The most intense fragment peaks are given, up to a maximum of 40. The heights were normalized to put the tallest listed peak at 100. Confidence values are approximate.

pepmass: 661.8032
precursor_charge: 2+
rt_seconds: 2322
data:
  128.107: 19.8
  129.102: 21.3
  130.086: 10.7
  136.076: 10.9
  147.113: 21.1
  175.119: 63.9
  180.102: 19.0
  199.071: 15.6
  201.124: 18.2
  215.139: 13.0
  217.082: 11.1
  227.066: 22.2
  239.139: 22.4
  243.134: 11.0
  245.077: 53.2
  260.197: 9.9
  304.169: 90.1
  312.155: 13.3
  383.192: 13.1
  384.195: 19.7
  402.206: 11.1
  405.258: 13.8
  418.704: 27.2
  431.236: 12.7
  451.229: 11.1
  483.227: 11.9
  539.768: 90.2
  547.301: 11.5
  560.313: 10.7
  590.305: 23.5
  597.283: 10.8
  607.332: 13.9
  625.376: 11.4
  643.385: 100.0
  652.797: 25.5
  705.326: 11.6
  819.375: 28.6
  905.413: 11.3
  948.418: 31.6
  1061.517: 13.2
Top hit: EDIENDFRER
Posterior probability: 95%
Other candidates: none found
Modifications: none | Formula: C54H83N17O22 | Theoretical neutral mass: 1321.5899 Da | Precursor error: +1.5 ppm | Cleavages seen: 6 of 9 | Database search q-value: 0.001 | Source protein: Nucleotidyl transferase domain-containing protein (TDE_0603, Q73Q41)
Peak identities: 175.119 = y1, 215.139 = internal IE-CO, 217.082 = a2, 227.066 = b2-H2O, 243.134 = internal IE, 245.077 = b2, 418.704 = y6++, 483.227 = y7++, 539.768 = y8++, 590.305 = y4-NH3, 597.283 = y9++, 607.332 = y4, 652.797 = precursor-H2O++, 705.326 = y5-NH3, 819.375 = y6-NH3, 948.418 = y7-NH3

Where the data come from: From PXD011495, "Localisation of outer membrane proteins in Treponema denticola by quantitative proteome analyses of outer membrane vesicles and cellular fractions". Source organism: Treponema denticola ATCC 35405. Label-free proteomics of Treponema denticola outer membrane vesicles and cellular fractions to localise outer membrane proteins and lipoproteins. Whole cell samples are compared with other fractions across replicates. Experimental condition: strain: ATCC 35405. The protein sample was treated with trypsin for digestion. Which instrument and fragmentation? Q Exactive and HCD.